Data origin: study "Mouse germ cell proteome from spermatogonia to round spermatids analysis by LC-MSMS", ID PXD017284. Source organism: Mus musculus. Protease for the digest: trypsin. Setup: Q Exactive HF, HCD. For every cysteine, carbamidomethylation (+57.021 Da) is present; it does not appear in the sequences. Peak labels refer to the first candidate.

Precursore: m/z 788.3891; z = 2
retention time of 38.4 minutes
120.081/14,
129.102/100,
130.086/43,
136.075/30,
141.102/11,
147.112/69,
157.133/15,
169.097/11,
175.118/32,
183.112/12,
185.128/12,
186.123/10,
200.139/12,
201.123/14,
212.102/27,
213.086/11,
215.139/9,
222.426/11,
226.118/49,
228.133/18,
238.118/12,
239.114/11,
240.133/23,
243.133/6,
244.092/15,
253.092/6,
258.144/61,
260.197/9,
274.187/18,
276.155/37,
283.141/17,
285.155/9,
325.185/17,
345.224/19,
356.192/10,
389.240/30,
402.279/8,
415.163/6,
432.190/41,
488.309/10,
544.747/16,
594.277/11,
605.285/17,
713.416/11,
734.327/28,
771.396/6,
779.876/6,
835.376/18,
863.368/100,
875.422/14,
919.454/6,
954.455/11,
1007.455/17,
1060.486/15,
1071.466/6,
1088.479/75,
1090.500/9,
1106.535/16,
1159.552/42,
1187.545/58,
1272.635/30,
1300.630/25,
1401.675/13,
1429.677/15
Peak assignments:
  147.112 y1
  276.155 y2
  389.240 y3
  488.309 y4
  713.416 y6
  605.285 b5
  734.327 b6
  863.368 b7
  432.190 b7 2+
  1088.479 b9
  544.747 b9 2+
  1187.545 b10
  594.277 b10 2+
  1300.630 b11
  1429.677 b12
  129.102 y1-H2O
  130.086 y1-NH3
  258.144 y2-H2O
  1401.675 y12-H2O
  1071.466 b9-NH3
  835.376 a7
  1060.486 a9
  1159.552 a10
  1272.635 a11
  779.876 precursor-NH3 2+
  200.139 int. QV-CO
  215.139 int. IE-CO
  226.118 int. PQ
  228.133 int. QV
  243.133 int. IE
  325.185 int. PQV
  415.163 int. GPME
  136.075 Y immonium
Ranking:
  RYGPMEEPQVIEK, probability 0.99
PTMs: none
Chemical formula: C69H110N18O22S
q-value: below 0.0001
From protein: Phospholipid hydroperoxide glutathione peroxidase GPX4 (Gpx4, O70325)
Species: Mus musculus
Precursor neutral mass: 1574.764 Da